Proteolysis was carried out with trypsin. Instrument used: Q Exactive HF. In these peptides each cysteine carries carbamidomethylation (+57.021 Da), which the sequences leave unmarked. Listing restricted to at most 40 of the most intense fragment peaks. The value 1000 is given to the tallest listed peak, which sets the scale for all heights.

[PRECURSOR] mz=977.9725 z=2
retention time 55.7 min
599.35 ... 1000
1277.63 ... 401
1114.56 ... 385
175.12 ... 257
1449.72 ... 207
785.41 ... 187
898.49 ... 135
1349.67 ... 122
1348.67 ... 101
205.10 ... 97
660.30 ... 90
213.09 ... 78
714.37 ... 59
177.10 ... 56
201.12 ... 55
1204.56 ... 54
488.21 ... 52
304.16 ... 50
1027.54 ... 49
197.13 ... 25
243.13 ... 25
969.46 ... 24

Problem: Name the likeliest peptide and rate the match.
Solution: GFETATAYSELADPVVQ(+0.98)R, probability 98%

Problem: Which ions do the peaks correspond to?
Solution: y5 (599.35), y11 (1277.63), y10 (1114.56), y1 (175.12), y13 (1449.72), y7 (785.41), y8 (898.49), y12 iso1 (1349.67), y12 (1348.67), b2 (205.10), b7-H2O (660.30), int. DP (213.09), y6 (714.37), a2 (177.10), b5-H2O (488.21), y2 (304.16), y9 (1027.54), int. PV (197.13), int. EL (243.13), precursor-NH3++ (969.46)

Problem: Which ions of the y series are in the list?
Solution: y1, y2, y5, y6, y7, y8, y9, y10, y11, y12 and y13.

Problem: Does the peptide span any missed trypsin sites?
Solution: None present.

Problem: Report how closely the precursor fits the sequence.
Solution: A theoretical m/z of 977.9733 puts the error at -0.8 ppm.

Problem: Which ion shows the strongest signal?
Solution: The peak at m/z 599.35 is assigned to y5, which represents the last 5 residues (PVVQR), charge 1+.